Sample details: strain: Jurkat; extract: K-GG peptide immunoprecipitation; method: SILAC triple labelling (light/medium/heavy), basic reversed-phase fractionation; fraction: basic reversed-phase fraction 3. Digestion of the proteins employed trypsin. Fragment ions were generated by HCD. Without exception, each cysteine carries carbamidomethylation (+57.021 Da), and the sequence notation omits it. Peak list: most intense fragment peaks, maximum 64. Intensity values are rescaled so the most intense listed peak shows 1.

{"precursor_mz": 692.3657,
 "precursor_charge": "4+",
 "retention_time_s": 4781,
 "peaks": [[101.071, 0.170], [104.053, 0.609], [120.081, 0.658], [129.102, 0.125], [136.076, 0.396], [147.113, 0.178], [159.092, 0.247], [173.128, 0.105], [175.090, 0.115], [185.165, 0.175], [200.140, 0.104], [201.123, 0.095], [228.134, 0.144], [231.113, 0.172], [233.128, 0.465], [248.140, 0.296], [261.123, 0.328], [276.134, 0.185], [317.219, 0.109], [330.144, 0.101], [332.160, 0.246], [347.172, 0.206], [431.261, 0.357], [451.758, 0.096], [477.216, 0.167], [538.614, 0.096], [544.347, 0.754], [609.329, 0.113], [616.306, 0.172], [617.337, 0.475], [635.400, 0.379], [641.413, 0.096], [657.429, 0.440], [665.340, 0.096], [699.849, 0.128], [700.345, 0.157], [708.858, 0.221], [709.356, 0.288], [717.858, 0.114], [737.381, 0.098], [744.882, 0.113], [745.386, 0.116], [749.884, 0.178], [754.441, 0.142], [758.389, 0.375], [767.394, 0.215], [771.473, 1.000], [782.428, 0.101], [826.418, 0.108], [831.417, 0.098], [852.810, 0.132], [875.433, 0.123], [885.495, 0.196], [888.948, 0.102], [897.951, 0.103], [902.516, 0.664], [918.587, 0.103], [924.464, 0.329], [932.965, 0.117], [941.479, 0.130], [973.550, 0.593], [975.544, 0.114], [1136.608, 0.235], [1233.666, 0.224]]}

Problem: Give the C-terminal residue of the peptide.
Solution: Lysine, symbol K.

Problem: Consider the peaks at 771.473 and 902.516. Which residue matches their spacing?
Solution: Gap of 131.043 observed, consistent with residue mass 131.040 for methionine (M).

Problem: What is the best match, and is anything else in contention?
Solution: QFAFVNFKHEVSVPYAMNLLNGIK
How sure: high

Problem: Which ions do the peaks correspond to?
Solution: a1 (101.071) | M immonium (104.053) | F immonium (120.081) | y1-H2O (129.102) | Y immonium (136.076) | y1 (147.113) | int. NL-CO (200.140) | int. NL (228.134) | int. PY-CO (233.128) | a2 (248.140) | int. PY (261.123) | b2 (276.134) | y3 (317.219) | b3-NH3 (330.144) | int. PYA (332.160) | b3 (347.172) | y4 (431.261) | y8^2 (451.758) | b4-NH3 (477.216) | y5 (544.347) | y11^2 (617.337) | y6 (657.429) | b11-H2O^2 (665.340) | b12-H2O^2 (708.858) | b12-NH3^2 (709.356) | b12^2 (717.858) | y7-NH3 (754.441) | b13-H2O^2 (758.389) | b13^2 (767.394) | y7 (771.473) | y8-NH3 (885.495) | b15-NH3^2 (888.948) | y8 (902.516) | b16-NH3^2 (924.464) | b16^2 (932.965) | y9 (973.550) | y10 (1136.608) | y11 (1233.666)